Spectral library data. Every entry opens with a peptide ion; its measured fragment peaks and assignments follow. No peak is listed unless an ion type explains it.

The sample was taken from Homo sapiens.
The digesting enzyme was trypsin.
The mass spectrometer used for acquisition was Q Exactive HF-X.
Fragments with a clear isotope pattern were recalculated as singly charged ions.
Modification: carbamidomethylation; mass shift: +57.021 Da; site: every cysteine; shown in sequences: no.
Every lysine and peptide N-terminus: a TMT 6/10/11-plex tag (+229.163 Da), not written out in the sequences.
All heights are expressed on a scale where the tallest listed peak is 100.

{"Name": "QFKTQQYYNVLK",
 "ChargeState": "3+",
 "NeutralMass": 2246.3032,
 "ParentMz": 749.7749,
 "mzs": [120.081, 136.076, 230.171, 330.235, 358.230, 376.277, 489.362, 588.431, 702.474, 865.538, 1063.670, 1091.665, 1191.729, 1219.725, 1354.793, 1382.789, 1545.853, 1659.896, 2247.322],
 "intensities": [11, 14, 100, 8, 15, 32, 19, 7, 9, 8, 6, 16, 13, 26, 10, 14, 7, 18, 19],
 "ion": ["immonium F", "immonium Y", "intact tag", "a1", "b1", "y1", "y2", "y3", "y4", "y5", "a5", "b5", "a6", "b6", "a7", "b7", "b8", "b9", "p"]}
Match confidence: 0.99

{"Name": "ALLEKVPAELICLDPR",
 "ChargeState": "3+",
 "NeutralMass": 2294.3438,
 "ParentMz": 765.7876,
 "mzs": [158.093, 175.119, 230.171, 254.162, 255.146, 272.173, 273.213, 274.123, 298.141, 301.208, 389.150, 411.225, 414.292, 527.377, 656.420, 985.684, 1013.679, 1084.752, 1112.747, 1183.618, 1280.838, 1381.886, 1409.881, 1494.969, 1522.966, 1636.051],
 "intensities": [2, 17, 15, 3, 8, 100, 3, 2, 3, 7, 2, 3, 6, 3, 4, 3, 15, 8, 17, 2, 5, 4, 23, 3, 14, 5],
 "ion": ["y1-17", "y1", "intact tag", "y2-18", "y2-17", "y2", "a1", "internal IC", "internal PAE", "b1", "internal CLD", "internal PAEL", "b2", "b3", "b4", "a5", "b5", "a6", "b6", "y10", "b8", "a9", "b9", "a10", "b10", "b11"]}
Match confidence: 0.99

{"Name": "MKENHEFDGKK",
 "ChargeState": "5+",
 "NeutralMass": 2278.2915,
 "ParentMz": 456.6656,
 "mzs": [102.055, 110.072, 120.081, 230.171, 376.277, 453.297, 790.557, 819.518, 847.514, 933.561, 961.556, 1052.653, 1070.620, 1081.589, 1098.617, 1181.697],
 "intensities": [13, 67, 11, 46, 15, 25, 40, 10, 28, 27, 100, 53, 44, 19, 19, 23],
 "ion": ["immonium E", "immonium H", "immonium F", "intact tag", "y1", "y4^2+", "y3", "a3", "b3", "a4", "b4", "y5", "a5", "b5-17", "b5", "y6"]}
Match confidence: 0.99

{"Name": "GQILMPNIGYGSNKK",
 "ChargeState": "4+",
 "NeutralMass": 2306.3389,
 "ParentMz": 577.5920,
 "mzs": [104.053, 136.076, 184.109, 212.104, 230.171, 287.193, 325.188, 376.277, 387.256, 415.251, 500.341, 528.336, 613.426, 641.421, 744.466, 772.461, 847.579, 934.611, 983.558, 991.633, 1154.700, 1211.718, 1324.803, 1438.847, 1518.875, 1535.900],
 "intensities": [21, 16, 12, 54, 52, 7, 6, 24, 9, 63, 32, 93, 11, 97, 6, 34, 7, 10, 9, 48, 65, 100, 26, 18, 6, 23],
 "ion": ["immonium M", "immonium Y", "internal PN-28", "internal PN", "intact tag", "b1", "internal PNI", "y1", "a2", "b2", "a3", "b3", "a4", "b4", "a5", "b5", "y3", "y4", "b7", "y5", "y6", "y7", "y8", "y9", "y10-17", "y10"]}
Match confidence: 0.99

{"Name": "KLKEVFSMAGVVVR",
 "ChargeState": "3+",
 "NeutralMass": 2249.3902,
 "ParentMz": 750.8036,
 "mzs": [120.081, 158.093, 175.119, 230.171, 257.162, 587.430, 818.457, 965.527, 1057.773, 1064.595, 1158.821, 1186.816, 1193.640, 1257.889, 1285.886, 1432.954, 1519.986, 1550.899, 1651.027, 1663.981, 1722.062, 1779.086, 1850.161, 1878.155, 1977.226, 2250.406],
 "intensities": [4, 2, 19, 21, 3, 3, 3, 4, 3, 3, 3, 8, 2, 3, 4, 3, 5, 2, 6, 4, 9, 27, 5, 10, 3, 100],
 "ion": ["immonium F", "y1-17", "y1", "intact tag", "y2-17", "b1", "y8", "y9", "b3", "y10", "a4", "b4", "y11", "a5", "b5", "b6", "b7", "y12", "b8", "y13", "b9", "b10", "a11", "b11", "b12", "p"]}
Match confidence: 0.99